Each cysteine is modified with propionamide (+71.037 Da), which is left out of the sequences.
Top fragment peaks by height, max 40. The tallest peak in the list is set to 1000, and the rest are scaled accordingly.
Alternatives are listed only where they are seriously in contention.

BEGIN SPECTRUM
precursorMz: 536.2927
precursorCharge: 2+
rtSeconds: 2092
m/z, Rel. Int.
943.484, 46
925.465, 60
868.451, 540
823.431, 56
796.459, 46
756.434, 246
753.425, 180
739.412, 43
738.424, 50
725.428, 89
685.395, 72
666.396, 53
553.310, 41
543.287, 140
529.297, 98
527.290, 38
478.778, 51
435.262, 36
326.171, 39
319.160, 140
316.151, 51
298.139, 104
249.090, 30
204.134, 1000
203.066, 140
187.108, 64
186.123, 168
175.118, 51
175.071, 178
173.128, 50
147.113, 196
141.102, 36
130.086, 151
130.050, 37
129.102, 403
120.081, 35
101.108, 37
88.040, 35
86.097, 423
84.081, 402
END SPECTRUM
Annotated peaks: imm. K-NH3 (84.081) | imm. L/I (86.097) | a1 (88.040) | imm. K (101.108) | y1-H2O (129.102) | y1-NH3 (130.086) | y1 (147.113) | a2 (175.071) | y2-H2O (186.123) | y2-NH3 (187.108) | b2 (203.066) | y2 (204.134) | b3-H2O (298.139) | b3 (316.151) | y3 (319.160) | internal PID (326.171) | y8++ (435.262) | y9++ (478.778) | precursor-H2O++ (527.290) | y5 (529.297) | b5 (543.287) | y6 (685.395) | a7 (725.428) | y7-H2O (738.424) | y7-NH3 (739.412) | b7 (753.425) | y7 (756.434) | b8 (868.451) | b9 (925.465)
Suggested sequence: DSLARPIDGK, probability 0.99
Mods: none
Elemental formula: C45H78N14O16
Calculated mass: 1070.5720 Da
Error: -1.1 ppm
Intensity explained: 91%
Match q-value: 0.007
Neutral mass: 1070.571 Da
Order not shown by the fragments: P6-I7

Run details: The study isolates and characterises a virophage (PgVV-14T) that co-infects the alga Phaeocystis globosa together with the giant virus PgV-14T. Proteomics was done on purified viral particles, a virophage-only lysate, and infected versus control cells at early, middle and late infection (4, 6 and 8 h). Conditions of this sample: method: Q Exactive HF. The peptides come from proteins digested with trypsin. Precursors were fragmented using HCD.